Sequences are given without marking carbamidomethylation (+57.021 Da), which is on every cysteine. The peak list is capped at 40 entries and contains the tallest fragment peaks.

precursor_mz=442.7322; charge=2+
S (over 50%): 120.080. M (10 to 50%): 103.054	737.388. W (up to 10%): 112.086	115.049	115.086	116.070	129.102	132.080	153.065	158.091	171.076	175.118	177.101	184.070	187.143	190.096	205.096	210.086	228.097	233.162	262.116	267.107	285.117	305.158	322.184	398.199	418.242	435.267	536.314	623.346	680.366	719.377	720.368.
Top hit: FGGSTIFR
Est. probability: 99%
Modified residues: none | Explained intensity: 81% | Protein: Exopolysaccharide phosphotransferase SCO2594 (SCO2594, Q9L1I2) | Protein's organism: Streptomyces coelicolor
Peak assignments: y(1) 175.118; y(2) 322.184; y(3) 435.267; y(4) 536.314; y(5) 623.346; y(6) 680.366; y(7) 737.388; b(2) 205.096; b(3) 262.116; y(1)-NH3 158.091; y(2)-NH3 305.158; y(3)-NH3 418.242; y(7)-H2O 719.377; a(2) 177.101; int(GG) 115.049; Imm-R-NH3 112.086; Imm-F 120.080

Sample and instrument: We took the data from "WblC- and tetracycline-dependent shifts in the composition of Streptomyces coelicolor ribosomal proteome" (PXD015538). Source organism: Streptomyces coelicolor A3(2). Sample details: strain: A3(2); material: 70S ribosome fraction; genotype: wblC deletion mutant; treatment: tetracycline; dose: 0.25 µg/ml; time: 2 h. Digested with trypsin. Spectra were acquired by HCD fragmentation; the instrument was Q Exactive.